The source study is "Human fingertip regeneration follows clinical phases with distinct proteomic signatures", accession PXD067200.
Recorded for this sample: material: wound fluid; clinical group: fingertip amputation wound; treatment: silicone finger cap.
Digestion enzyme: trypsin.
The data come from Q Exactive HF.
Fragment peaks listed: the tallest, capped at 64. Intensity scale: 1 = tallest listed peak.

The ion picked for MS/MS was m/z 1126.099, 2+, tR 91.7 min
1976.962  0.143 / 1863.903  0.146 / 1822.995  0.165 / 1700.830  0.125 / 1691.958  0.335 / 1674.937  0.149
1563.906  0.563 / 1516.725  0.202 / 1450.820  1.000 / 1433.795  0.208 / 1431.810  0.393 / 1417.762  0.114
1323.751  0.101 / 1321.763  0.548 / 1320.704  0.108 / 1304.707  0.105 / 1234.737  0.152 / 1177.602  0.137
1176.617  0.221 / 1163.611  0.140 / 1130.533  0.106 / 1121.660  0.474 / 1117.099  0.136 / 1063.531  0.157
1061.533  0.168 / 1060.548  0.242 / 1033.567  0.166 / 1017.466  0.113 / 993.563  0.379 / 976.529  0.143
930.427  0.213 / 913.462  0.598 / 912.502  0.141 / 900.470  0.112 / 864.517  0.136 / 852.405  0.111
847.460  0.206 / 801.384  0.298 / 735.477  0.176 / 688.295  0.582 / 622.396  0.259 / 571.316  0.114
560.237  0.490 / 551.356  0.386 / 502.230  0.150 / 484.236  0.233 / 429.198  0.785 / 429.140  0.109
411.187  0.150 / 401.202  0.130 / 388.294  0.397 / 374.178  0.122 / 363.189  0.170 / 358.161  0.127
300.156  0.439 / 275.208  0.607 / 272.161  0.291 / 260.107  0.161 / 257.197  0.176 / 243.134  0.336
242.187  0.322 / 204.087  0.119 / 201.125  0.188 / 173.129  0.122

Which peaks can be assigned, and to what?
y2+ +KK at 275.208 | y3+ +L at 388.294 | y4+ +Y at 551.356 | y5+ +A at 622.396 | y6+ +L at 735.477 | y7+ +E at 864.517 | y8+ +E at 993.563 | y9+ +K at 1121.660 | y10+ +L at 1234.737 | y11+ +S at 1321.763 | y12+ +E at 1450.820 | y13+ +I at 1563.906 | y14+ +Q at 1691.958 | y15+ +M at 1822.995 | y16++ +E at 976.529 | b3+ +ADL at 300.156 | b4+ +E at 429.198 | b5+ +M at 560.237 | b6+ +Q at 688.295 | b7+ +I at 801.384 | b8+ +E at 930.427 | b9+ +S at 1017.466 | b10+ +L at 1130.533 | b13+ +KEE at 1516.725 | b15+ +LA at 1700.830 | b16+ +Y at 1863.903 | b17+ +L at 1976.962 | y2-H2O+ at 257.197 | y12-NH3+ at 1433.795 | y14-NH3+ at 1674.937 | b4-H2O+ at 411.187 | a3+ at 272.161 | a4+ at 401.202 | precursor-H2O++ at 1117.099 | int SL-CO at 173.129 | int SL at 201.125 | int LK at 242.187 | int LE at 243.134 | int MQ at 260.107 | int DLE at 358.161 | int LEM at 374.178 | int LEMQ at 502.230

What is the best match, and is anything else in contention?
ADLEMQIESLKEELAYLKK (near certain)

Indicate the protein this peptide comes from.
Keratin, type I cytoskeletal 14 (KRT14, P02533), residues 233 to 251.